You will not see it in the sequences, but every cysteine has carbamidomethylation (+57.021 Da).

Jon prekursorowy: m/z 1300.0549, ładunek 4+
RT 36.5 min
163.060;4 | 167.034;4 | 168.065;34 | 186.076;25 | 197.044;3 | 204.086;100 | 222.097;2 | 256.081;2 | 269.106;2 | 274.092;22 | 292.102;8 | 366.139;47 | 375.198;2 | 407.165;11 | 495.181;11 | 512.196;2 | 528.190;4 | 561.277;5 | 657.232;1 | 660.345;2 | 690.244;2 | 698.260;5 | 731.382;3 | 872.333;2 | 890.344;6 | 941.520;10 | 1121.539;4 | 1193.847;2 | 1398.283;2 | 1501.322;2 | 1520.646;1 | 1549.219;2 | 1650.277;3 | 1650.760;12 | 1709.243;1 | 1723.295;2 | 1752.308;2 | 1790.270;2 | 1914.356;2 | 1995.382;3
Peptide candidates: no reliable match

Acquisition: Protein digestion was performed with trypsin. Which fragmentation method? HCD.